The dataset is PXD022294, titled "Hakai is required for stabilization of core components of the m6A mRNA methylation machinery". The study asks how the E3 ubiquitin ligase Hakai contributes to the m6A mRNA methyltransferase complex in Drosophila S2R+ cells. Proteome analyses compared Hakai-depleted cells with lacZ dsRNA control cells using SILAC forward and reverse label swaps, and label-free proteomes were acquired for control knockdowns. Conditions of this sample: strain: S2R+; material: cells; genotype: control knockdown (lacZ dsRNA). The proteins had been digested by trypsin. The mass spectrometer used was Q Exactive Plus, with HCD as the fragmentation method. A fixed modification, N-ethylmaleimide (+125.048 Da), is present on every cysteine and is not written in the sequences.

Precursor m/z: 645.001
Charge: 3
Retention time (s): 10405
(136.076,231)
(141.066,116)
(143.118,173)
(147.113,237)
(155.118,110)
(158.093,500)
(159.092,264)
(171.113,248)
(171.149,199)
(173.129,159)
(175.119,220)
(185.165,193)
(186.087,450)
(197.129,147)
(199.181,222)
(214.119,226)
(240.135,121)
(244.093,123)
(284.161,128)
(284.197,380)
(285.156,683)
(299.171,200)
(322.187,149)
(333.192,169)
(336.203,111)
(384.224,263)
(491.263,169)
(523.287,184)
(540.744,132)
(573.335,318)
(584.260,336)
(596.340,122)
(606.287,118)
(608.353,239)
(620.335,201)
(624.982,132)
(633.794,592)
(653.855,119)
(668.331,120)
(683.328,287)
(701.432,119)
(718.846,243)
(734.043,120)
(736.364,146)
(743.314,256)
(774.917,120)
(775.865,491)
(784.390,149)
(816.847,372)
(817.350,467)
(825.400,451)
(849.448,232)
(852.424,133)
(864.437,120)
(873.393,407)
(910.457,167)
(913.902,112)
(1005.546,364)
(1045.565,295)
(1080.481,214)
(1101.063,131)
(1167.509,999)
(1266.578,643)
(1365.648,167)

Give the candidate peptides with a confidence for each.
1. LGIVNAVVSCEDGTKFR, probability 0.99

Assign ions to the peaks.
143.118 -> a2+, 158.093 -> y1-NH3+, 171.113 -> b2+, 175.119 -> y1+, 186.087 -> internal NA, 214.119 -> internal VN, 284.197 -> b3+, 285.156 -> internal VNA, 322.187 -> y2+, 384.224 -> internal GIVN, 540.744 -> y8++, 584.260 -> y9++, 608.353 -> y5+, 633.794 -> y10++, 683.328 -> y11++, 718.846 -> y12++, 775.865 -> y13++, 825.400 -> y14++, 852.424 -> y7+, 910.457 -> y16++, 1080.481 -> y8+, 1167.509 -> y9+, 1266.578 -> y10+, 1365.648 -> y11+